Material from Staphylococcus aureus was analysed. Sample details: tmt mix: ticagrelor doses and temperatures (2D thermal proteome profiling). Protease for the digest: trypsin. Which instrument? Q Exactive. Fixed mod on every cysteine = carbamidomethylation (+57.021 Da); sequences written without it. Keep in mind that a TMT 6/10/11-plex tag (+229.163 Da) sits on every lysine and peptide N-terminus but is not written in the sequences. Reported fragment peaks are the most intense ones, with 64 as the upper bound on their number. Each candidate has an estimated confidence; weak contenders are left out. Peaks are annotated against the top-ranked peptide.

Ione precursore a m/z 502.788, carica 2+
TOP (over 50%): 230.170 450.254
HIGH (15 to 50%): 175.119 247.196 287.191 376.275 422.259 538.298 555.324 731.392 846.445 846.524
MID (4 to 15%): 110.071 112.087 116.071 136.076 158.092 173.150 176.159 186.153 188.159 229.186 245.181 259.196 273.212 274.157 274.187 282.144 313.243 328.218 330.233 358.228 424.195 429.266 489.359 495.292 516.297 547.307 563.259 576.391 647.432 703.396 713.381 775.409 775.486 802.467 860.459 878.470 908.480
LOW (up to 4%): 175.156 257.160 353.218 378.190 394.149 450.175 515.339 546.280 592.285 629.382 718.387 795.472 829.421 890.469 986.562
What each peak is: {"175.119": "y1+", "274.187": "y2+", "555.324": "y5+", "718.387": "y6+", "287.191": "b1+", "450.254": "b2+", "547.307": "b3+", "731.392": "b5+", "158.092": "y1-NH3+", "257.160": "y2-NH3+", "538.298": "y5-NH3+", "713.381": "b5-H2O+", "259.196": "a1+", "422.259": "a2+", "703.396": "a5+", "282.144": "int(PPS)", "112.087": "Imm-R-NH3", "136.076": "Imm-Y", "230.170": "whole tag"}
Peptide: GYPPSVR
Confidence: 0.98
Competing matches: none close
Elemental formula: C43[13C]4H74N11[15N]O12
Share of listed intensity explained: 52%
Bonds covered: 5 of 6
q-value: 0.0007
Source protein: LexA repressor (lexA, P65819)
Position in protein: 23-29
Order taken from the database: P4-S5